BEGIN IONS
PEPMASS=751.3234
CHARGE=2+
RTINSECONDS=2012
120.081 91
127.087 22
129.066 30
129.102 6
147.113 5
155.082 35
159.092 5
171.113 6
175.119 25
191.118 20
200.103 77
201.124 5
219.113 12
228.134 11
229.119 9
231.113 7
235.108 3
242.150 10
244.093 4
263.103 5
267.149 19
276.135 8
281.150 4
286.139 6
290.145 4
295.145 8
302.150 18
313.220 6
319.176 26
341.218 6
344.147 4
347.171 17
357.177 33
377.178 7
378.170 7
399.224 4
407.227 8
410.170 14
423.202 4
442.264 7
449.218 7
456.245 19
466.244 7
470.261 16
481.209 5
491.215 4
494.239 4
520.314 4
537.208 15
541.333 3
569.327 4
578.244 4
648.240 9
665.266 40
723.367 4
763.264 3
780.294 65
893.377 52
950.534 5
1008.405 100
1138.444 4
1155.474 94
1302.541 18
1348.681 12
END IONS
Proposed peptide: GAAFFDIDQC(+57.02)SDR
ID confidence: confident, 99%
Chemical formula: C63H92N18O23S | Calculated monoisotopic mass: 1500.6303 Da | Error: +1.3 ppm | Intensity explained: 76% | Bond coverage: 11 of 12 | Organism: Homo sapiens
Interpreted peaks: 175.119 [y1], 290.145 [y2], 377.178 [y3], 537.208 [y4], 665.266 [y5], 780.294 [y6], 893.377 [y7], 1008.405 [y8], 1155.474 [y9], 578.244 [y9++], 1302.541 [y10], 129.066 [b2], 200.103 [b3], 347.171 [b4], 494.239 [b5], 648.240 [y5-NH3], 763.264 [y6-NH3], 1138.444 [y9-NH3], 319.176 [a4], 466.244 [a5], 191.118 [AF-CO internal], 201.124 [DI-CO internal], 219.113 [AF internal], 229.119 [DI internal], 235.108 [FD-CO internal], 244.093 [DQ internal], 263.103 [FD internal], 267.149 [FF-CO internal], 295.145 [FF internal], 344.147 [DID internal], 357.177 [IDQ internal], 410.170 [FFD internal], 481.209 [AFFD internal], 491.215 [FDID internal], 120.081 [imm F]

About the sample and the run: The origin of the sample is Homo sapiens. Experimental condition: run type: fraction series; strain: Hep3B; material: cells; health: hepatocellular carcinoma; method: Q Exactive, data-dependent LC-MS/MS; fraction: fraction 2. The data were collected using HCD fragmentation.